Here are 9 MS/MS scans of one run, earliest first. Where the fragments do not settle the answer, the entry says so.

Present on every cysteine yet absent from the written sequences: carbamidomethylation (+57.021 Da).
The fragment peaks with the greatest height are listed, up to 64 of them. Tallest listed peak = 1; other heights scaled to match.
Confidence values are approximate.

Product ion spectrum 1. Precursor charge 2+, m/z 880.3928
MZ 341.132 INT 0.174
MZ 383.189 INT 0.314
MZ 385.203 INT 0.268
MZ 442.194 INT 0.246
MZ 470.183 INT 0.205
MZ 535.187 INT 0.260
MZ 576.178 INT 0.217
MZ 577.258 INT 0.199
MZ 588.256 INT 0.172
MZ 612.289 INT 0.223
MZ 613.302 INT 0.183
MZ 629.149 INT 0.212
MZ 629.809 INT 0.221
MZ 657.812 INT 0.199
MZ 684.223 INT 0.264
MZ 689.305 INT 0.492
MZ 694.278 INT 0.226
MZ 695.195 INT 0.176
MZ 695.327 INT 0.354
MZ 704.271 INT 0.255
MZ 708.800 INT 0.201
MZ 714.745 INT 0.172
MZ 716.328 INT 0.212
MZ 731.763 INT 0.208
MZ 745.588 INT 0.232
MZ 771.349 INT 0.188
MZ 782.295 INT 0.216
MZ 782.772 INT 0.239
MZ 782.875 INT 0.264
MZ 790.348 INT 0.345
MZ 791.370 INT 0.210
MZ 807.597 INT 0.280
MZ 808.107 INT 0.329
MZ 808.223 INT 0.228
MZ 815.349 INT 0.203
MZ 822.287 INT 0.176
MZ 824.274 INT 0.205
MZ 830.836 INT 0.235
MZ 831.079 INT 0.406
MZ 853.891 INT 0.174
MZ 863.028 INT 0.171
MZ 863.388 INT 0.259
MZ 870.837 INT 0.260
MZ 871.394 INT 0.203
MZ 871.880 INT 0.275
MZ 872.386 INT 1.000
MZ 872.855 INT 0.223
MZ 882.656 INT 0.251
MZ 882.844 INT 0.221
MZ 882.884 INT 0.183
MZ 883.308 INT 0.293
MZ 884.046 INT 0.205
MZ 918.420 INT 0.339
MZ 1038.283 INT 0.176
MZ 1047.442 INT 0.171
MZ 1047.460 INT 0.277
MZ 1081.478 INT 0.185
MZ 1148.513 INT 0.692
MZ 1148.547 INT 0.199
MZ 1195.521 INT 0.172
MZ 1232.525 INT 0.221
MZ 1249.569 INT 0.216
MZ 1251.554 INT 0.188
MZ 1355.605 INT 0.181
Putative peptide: (pyro)-ESLAQTTEQQQETER - 35%; something else - 65%
Neutral mass: 1758.771 Da
Annotated peaks: 383.189: b4 | 612.289: b6 | 689.305: y11 2+ | 695.327: b7-H2O | 716.328: y12-NH3 2+ | 790.348: y6 | 871.394: p-H2O 2+ | 871.880: p-NH3 2+ | 918.420: y7 | 1047.460: y8 | 1081.478: b10-NH3 | 1148.513: y9 | 1232.525: y10-NH3 | 1249.569: y10 | 1355.605: b12

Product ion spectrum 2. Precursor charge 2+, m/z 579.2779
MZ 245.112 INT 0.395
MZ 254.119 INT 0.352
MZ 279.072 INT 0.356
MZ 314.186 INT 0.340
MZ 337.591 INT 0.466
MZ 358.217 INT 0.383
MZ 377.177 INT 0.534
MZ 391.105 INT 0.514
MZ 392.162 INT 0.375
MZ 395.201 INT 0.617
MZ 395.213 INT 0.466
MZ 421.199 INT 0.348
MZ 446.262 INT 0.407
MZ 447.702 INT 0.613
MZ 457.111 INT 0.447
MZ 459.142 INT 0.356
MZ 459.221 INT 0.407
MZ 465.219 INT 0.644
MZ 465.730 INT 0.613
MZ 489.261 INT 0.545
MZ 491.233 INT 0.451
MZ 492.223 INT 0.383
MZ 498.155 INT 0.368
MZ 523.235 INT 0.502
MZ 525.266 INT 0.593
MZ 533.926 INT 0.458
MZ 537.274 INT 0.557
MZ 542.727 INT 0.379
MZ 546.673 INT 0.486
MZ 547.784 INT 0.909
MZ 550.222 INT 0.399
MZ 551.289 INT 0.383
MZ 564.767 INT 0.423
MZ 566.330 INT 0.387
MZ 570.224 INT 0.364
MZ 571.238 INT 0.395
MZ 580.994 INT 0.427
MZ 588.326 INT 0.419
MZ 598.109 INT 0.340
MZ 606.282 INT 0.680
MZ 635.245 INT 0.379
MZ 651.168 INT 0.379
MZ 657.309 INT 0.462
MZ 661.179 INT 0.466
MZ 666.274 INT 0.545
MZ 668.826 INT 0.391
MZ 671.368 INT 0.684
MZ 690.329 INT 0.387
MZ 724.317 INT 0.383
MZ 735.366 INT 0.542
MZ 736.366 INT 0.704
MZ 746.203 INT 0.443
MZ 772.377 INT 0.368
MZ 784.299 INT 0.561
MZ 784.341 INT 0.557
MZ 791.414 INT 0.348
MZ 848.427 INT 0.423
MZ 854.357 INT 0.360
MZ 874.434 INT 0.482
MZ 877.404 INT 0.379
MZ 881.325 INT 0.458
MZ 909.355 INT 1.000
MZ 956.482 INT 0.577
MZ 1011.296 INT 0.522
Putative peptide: IDGHM(ox)VNLDK - 25%; something else - 75%
Neutral mass: 1156.541 Da
Annotated peaks: 245.112: y2-NH3 | 489.261: y4 | 570.224: b5 | 588.326: y5 | 671.368: y6-CH4SO | 735.366: y6

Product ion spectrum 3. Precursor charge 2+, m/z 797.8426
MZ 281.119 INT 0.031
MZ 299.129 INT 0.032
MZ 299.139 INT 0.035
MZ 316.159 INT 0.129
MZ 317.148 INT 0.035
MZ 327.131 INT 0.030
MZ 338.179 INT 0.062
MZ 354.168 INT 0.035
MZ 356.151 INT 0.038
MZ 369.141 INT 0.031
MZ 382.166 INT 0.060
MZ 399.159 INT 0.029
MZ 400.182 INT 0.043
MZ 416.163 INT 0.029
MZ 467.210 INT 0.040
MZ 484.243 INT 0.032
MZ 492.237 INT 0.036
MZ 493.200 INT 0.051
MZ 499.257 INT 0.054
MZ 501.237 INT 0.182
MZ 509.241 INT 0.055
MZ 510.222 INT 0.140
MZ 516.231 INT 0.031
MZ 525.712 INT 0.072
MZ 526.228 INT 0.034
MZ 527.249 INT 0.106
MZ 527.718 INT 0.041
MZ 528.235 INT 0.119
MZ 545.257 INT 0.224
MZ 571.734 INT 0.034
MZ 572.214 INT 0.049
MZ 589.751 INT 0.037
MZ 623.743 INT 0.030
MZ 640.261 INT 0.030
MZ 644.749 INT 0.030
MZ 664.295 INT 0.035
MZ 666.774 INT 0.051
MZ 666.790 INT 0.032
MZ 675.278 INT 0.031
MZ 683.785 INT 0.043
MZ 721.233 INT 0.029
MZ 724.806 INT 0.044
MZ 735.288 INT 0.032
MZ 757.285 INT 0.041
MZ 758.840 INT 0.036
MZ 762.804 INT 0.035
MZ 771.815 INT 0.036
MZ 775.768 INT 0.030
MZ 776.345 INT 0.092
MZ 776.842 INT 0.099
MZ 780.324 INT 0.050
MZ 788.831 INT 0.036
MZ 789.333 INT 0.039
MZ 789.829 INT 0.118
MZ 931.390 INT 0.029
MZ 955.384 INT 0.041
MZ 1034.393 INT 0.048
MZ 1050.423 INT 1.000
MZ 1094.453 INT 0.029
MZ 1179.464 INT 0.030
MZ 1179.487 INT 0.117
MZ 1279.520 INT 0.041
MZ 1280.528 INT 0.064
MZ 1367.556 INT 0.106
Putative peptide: (carb)-GKSTQPCEYYYR - 45%; GK(carb)STQPCEYYYR - 45%
The site of the modification is ambiguous.
Neutral mass: 1593.671 Da
Annotated peaks under the best match: 299.139: b3-NH3 | 316.159: b3 | 327.131: YY internal | 338.179: y2 | 400.182: b4-NH3 | 501.237: y3 | 525.712: y7 2+ | 527.249: b5-H2O | 528.235: b5-NH3 | 545.257: b5 | 589.751: y8 2+ | 640.261: y9 2+ | 664.295: y4 | 675.278: y10-NH3 2+ | 683.785: y10 2+ | 788.831: p-H2O 2+ | 789.333: p-NH3 2+ | 931.390: b8 | 1050.423: y7 | 1094.453: b9 | 1279.520: y9 | 1280.528: y9 iso1

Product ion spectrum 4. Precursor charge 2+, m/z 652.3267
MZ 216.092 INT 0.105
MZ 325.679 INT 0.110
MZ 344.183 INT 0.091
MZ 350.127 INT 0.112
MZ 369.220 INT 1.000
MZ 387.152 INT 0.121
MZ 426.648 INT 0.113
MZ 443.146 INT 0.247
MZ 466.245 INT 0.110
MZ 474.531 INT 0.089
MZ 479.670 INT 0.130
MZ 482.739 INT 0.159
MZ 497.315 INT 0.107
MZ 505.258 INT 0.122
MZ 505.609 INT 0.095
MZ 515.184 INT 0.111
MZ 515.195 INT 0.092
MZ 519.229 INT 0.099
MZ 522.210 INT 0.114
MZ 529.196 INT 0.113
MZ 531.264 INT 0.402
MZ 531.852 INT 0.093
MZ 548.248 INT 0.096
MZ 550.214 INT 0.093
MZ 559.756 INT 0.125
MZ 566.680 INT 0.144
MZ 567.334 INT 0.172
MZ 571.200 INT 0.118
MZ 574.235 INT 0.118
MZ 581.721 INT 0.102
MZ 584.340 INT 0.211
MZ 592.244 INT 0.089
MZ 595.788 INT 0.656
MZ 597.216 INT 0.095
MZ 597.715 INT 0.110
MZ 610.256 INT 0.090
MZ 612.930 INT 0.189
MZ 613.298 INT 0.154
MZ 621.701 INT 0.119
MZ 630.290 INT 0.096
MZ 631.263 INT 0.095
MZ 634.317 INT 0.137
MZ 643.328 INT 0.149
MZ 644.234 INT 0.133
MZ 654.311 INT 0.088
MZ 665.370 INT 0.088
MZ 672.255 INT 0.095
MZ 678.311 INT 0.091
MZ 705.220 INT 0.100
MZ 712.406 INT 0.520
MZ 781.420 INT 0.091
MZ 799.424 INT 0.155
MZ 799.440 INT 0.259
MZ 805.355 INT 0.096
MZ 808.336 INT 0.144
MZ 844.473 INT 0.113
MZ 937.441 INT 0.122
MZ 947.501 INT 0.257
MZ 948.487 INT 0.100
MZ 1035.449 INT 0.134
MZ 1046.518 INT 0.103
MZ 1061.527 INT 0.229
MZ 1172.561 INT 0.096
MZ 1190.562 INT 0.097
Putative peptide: IEDFSQSKPPR - 99%
Molecular formula: C57H90N16O19
Cleavages seen: 7 of 10
Neutral mass: 1302.639 Da
Annotated peaks: 369.220: y3 | 497.315: y4 | 531.264: y9 2+ | 574.235: b5-H2O | 584.340: y5 | 592.244: b5 | 595.788: y10 2+ | 643.328: p-H2O 2+ | 712.406: y6 | 781.420: y7-H2O | 799.440: y7 | 1061.527: y9 | 1172.561: y10-H2O | 1190.562: y10

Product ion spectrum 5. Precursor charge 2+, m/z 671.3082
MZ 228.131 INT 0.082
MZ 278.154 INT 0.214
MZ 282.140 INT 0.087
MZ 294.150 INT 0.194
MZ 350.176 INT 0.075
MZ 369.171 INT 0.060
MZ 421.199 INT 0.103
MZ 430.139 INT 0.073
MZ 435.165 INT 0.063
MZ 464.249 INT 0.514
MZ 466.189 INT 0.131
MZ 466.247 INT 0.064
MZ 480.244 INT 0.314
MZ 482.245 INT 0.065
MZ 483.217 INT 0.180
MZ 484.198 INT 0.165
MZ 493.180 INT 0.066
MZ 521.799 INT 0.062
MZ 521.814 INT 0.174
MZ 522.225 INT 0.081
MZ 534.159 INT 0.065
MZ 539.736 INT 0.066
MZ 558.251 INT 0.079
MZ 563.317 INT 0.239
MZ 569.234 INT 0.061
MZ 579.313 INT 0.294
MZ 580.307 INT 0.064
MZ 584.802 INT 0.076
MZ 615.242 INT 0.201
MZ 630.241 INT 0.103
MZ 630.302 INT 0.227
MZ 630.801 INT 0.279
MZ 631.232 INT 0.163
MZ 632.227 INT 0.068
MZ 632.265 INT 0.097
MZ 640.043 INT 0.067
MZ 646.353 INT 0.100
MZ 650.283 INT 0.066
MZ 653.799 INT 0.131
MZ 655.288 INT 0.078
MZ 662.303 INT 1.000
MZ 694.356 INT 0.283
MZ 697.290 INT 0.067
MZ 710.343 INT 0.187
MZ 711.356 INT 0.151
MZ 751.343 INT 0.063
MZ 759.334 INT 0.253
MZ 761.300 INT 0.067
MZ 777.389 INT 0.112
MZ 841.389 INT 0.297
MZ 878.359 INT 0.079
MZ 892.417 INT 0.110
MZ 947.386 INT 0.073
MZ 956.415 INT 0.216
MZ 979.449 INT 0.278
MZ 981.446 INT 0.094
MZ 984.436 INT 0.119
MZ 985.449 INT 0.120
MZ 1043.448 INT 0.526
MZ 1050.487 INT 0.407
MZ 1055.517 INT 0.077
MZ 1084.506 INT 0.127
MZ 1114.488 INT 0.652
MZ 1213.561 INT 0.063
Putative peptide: QVASDM(ox)MVSVMK - 65%; QVASDMM(ox)VSVMK - 35%
The site of the modification is ambiguous.
Neutral mass: 1340.602 Da
Annotated peaks under the best match: 228.131: b2 | 278.154: y2 | 282.140: b3-NH3 | 369.171: b4-NH3 | 421.199: y7 2+ | 464.249: y4 | 483.217: b5-H2O | 484.198: b5-NH3 | 522.225: y9 2+ | 563.317: y5 | 631.232: b6-NH3 | 662.303: p-H2O 2+ | 694.356: y6 | 777.389: y7-CH4SO | 841.389: y7 | 878.359: b8 | 892.417: y8-CH4SO | 947.386: b9-H2O | 956.415: y8 | 979.449: y9-CH4SO | 1043.448: y9 | 1050.487: y10-CH4SO | 1114.488: y10 | 1213.561: y11

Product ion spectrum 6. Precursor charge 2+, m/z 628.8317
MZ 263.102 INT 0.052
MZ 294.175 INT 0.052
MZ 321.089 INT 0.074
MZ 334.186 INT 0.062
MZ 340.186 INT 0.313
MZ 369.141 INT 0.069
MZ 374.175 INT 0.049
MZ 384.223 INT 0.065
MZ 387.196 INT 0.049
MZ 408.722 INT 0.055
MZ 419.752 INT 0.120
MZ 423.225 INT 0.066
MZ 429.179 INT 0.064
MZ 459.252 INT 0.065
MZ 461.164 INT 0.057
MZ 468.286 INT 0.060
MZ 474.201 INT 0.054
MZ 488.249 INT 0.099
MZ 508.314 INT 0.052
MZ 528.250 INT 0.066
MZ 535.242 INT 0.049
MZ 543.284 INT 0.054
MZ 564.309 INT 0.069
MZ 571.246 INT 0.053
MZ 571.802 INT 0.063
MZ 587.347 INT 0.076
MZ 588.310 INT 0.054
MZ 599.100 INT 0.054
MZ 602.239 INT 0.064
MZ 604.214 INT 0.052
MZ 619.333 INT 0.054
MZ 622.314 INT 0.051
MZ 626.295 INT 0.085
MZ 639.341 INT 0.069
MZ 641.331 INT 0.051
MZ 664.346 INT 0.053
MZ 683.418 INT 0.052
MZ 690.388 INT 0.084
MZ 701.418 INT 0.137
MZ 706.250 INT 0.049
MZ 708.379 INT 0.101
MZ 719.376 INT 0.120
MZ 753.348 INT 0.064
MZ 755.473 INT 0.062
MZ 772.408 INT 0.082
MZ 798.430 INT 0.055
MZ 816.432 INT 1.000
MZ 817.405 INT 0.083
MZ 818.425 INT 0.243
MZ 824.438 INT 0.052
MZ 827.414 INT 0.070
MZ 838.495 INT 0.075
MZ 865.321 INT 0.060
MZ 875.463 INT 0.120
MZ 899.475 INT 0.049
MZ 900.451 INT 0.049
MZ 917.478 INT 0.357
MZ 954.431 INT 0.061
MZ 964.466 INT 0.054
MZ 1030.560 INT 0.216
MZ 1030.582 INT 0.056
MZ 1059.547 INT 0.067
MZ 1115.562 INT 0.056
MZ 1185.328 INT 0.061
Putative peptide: PELTPTAIMAGR - 80%; something else - 20%
Neutral mass: 1255.649 Da
Annotated peaks: 340.186: b3 | 408.722: y8 2+ | 423.225: b4-H2O | 459.252: y9 2+ | 571.802: y11-NH3 2+ | 639.341: b6 | 719.376: y7 | 798.430: y8-H2O | 816.432: y8 | 899.475: y9-H2O | 900.451: y9-NH3 | 917.478: y9 | 1030.582: y10

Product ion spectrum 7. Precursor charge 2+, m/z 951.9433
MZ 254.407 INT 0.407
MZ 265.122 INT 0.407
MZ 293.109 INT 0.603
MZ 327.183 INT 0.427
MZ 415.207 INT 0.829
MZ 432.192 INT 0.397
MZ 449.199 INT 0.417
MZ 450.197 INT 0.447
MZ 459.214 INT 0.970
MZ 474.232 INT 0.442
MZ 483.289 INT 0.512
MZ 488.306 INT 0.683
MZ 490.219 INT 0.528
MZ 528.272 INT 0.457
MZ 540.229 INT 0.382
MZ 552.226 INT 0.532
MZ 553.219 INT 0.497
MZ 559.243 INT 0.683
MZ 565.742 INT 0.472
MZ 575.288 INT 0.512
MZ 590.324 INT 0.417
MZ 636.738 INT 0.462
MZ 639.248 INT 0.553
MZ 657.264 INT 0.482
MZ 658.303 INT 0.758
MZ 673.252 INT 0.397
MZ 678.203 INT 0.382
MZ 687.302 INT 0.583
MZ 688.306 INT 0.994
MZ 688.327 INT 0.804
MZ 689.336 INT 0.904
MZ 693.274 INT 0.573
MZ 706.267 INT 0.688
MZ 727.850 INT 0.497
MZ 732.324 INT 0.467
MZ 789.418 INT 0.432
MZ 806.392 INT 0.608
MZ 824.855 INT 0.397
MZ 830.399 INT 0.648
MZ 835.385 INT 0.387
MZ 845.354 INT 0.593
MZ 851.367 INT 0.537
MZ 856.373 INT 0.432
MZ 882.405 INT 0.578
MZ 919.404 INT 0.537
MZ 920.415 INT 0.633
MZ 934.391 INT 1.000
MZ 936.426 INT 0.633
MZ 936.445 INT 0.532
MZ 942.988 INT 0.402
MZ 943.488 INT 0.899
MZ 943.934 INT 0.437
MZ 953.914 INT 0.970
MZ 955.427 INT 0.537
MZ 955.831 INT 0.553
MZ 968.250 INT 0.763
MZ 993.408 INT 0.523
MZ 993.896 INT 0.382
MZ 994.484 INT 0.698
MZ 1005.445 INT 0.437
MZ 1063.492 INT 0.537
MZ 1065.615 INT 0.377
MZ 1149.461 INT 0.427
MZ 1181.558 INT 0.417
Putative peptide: no peptide assigned
Neutral mass: 1901.872 Da

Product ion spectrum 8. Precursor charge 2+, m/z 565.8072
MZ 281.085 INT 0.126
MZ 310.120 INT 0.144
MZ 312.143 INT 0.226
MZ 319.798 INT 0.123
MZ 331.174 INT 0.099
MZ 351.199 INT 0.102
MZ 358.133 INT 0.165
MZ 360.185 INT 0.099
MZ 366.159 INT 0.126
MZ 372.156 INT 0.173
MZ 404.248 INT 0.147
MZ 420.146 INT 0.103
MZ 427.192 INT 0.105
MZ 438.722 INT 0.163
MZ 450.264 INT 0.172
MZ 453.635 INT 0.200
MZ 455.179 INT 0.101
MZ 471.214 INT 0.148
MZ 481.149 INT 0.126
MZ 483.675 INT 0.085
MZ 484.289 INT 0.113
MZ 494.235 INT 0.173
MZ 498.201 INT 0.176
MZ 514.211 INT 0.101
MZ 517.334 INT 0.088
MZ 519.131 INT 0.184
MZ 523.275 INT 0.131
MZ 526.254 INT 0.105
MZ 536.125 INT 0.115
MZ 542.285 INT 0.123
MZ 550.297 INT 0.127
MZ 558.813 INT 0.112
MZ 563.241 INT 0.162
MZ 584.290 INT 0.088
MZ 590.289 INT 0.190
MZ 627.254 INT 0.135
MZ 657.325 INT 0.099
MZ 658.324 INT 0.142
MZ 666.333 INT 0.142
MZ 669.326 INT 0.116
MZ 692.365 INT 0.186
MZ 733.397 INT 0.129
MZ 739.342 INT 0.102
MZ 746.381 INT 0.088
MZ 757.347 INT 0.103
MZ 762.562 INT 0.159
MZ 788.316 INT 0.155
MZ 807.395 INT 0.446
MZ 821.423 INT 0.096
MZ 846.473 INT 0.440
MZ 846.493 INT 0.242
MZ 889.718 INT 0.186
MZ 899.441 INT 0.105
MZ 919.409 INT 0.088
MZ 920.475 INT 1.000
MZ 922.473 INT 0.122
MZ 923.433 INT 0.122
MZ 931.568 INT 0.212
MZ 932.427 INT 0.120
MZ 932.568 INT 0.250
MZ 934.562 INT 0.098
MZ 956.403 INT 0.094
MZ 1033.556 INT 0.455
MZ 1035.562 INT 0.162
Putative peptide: PLLDNQVGFK - 99%
Molecular formula: C52H83N13O15
Cleavages seen: 6 of 9
Neutral mass: 1129.600 Da
Annotated peaks: 351.199: y3 | 358.133: DNQ internal | 450.264: y4 | 471.214: LDNQ internal | 692.365: y6 | 807.395: y7 | 920.475: y8 | 1033.556: y9

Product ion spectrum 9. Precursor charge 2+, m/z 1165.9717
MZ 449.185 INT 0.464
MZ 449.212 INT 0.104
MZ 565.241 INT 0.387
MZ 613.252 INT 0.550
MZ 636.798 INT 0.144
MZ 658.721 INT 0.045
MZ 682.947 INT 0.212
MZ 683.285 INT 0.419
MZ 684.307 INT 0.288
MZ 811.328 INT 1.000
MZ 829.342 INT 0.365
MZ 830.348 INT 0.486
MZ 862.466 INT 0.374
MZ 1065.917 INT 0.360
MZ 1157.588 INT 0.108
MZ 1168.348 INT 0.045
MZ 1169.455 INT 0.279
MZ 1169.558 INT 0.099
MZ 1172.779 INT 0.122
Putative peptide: WFFNSETGECELFAYGGCR selected as M+1 - 35%; WFFN(deam)SETGECELFAYGGCR - 5%; something else - 60%
The extra dalton could be deamidation or an isotope peak.
Neutral mass: 2329.929 Da (M+1 peak)
Annotated peaks under the best match: 449.185: y4 | 683.285: y6 | 811.328: b6 | 830.348: y7

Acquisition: Washed sperm were sonicated in lysis buffer, and protein was quantified by BCA and digested with trypsin. Peptides were separated on a 25 cm C18 column with a nanoElute UHPLC and analysed label-free on a timsTOF Pro in PASEF mode. Sample conditions: organism: Macaca fascicularis; material: sperm. The peptides result from digestion with trypsin. Source instrument: timsTOF Pro.